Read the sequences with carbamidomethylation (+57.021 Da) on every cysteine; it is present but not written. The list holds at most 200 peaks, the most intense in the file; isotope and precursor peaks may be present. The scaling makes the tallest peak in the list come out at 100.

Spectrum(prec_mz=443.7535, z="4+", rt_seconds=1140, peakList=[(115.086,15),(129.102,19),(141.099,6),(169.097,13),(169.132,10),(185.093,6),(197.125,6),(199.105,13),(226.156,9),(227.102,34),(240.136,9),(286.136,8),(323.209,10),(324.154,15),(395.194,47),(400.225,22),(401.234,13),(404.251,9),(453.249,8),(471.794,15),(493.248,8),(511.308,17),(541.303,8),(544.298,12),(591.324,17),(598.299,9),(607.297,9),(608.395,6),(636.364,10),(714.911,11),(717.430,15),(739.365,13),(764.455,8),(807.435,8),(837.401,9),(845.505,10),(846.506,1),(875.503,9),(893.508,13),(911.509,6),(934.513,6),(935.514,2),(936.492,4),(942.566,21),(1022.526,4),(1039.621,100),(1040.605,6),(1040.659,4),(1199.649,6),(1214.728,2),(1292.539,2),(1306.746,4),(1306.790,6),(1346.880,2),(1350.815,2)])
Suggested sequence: AAPEPAPVPPKDVVKEK
Confidence: high, 90%
Precursor mass error: -1.7 ppm
Cleavages seen: 7 of 16
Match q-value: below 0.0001
Order not shown by the fragments: A1-P3, E4-P5, A6-V8, D12-V14, K15-K17
Assignments: 404.25 -> y3, 717.43 -> y6, 845.51 -> y7, 942.57 -> y8, 471.79 -> y8(2+), 1039.62 -> y9, 1306.79 -> y12, 240.14 -> b3, 129.10 -> y1-H2O, 511.31 -> y9-H2O(2+), 115.09 -> a2, 323.21 -> int. PPK, 395.19 -> int. APEP, 846.51 -> y7 13C

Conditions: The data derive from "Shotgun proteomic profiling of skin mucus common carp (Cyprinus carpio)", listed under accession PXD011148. Derived from Cyprinus carpio. Digestion was done with trypsin. Data acquired on TripleTOF 5600.